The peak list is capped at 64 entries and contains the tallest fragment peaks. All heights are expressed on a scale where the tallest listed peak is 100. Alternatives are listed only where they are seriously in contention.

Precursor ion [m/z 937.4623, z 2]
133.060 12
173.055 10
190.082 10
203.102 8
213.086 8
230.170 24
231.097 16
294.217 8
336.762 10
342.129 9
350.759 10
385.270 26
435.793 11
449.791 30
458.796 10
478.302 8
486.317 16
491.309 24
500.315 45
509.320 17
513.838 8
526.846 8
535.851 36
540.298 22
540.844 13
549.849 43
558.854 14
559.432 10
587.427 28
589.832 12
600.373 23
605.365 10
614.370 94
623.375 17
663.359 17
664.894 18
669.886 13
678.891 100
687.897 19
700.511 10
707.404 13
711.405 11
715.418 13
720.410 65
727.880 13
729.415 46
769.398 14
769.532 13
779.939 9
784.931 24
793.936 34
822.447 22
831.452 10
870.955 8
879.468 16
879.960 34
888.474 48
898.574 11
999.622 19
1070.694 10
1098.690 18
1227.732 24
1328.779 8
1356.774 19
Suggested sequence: [+229.1629]-K[+229.1629]LS[+79.9663]ETVEETEGN
Probability: 0.95
Mods: a TMT 6/10/11-plex tag on the N-terminus, a TMT 6/10/11-plex tag on K1 and phosphorylation on S3
Elemental formula: C70[13C]8H131N16[15N]2O32P
Calculated monoisotopic mass: 1872.9123 Da
Precursor mass error: -1.2 ppm
Explained intensity: 51%
Backbone bonds with an ion: 6 of 11
Observed mass: 1872.910 Da
Termini: one end was not made by the enzyme
Residues whose order the peaks leave open: S3-E7, T9-E10
Fragment assignments: 133.06 [y1] | 173.06 [y2-NH3] | 190.08 [y2] | 203.10 [int ET-CO] | 213.09 [int ET-H2O] | 230.17 [whole tag] | 231.10 [int ET] | 549.85 [b6-H3PO4^2] | 559.43 [a1] | 587.43 [b1] | 589.83 [b6-H2O^2] | 614.37 [b7-H3PO4^2] | 663.36 [b7^2] | 678.89 [b8-H3PO4^2] | 700.51 [b2] | 727.88 [b8^2] | 729.42 [b9-H3PO4^2] | 769.40 [b9-H2O^2] | 769.53 [b3-H3PO4] | 793.94 [b10-H3PO4^2] | 822.45 [b11-H3PO4^2] | 888.47 [precursor-H3PO4^2] | 898.57 [b4-H3PO4] | 999.62 [b5-H3PO4] | 1098.69 [b6-H3PO4] | 1227.73 [b7-H3PO4] | 1356.77 [b8-H3PO4]

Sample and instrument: The biological source of the sample is Mus musculus. Recorded for this sample: strain: C57BL/6J; material: quadriceps muscle; extract: TiO2 phosphopeptide enrichment (acetyl-lysine flow-through); sex: female; mixed groups: young, aged, aged + Corylin, pooled reference. Proteins were cut into peptides with trypsin. Data were collected on Orbitrap Fusion Lumos.